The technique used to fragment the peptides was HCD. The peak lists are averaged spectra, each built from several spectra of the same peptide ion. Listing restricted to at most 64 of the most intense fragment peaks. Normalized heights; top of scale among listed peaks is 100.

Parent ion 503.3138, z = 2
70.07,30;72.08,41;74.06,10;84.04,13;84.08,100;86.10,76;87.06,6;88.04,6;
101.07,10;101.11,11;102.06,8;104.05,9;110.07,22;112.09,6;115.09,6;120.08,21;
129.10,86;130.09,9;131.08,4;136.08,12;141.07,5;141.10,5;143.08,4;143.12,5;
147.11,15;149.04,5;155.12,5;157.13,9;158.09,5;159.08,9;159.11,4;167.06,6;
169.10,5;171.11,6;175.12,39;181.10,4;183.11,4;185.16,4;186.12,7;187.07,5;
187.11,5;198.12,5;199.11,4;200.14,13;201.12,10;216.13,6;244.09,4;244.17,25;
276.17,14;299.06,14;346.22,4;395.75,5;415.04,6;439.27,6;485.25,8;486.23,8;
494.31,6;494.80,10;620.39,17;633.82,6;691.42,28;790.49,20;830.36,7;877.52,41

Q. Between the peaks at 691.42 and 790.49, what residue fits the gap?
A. The gap is 99.07, which matches valine (V), residue mass 99.07.

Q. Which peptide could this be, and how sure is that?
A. KSVAGFKIR, probability 99%

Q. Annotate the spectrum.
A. imm V 72.08 | imm K-NH3 84.08 | imm L/I 86.10 | a1 101.11 | imm R-NH3 112.09 | imm F 120.08 | y1-NH3 158.09 | y1 175.12 | b2-H2O 198.12 | b2-NH3 199.11 | b2 216.13 | y6^2+ 346.22 | y7^2+ 395.75 | y8^2+ 439.27 | precursor-H2O^2+ 494.31 | precursor-NH3^2+ 494.80 | y5 620.39 | y6 691.42 | y7 790.49 | y8 877.52

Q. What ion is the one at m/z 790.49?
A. m/z 790.49: y7, the last 7 residues (VAGFKIR), charge 1+.

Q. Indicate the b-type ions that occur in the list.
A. b2.

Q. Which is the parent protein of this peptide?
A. Large ribosomal subunit protein uL5 (rplE, P62399), residues 72 to 80.

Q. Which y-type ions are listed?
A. y1, y5, y6, y7 and y8.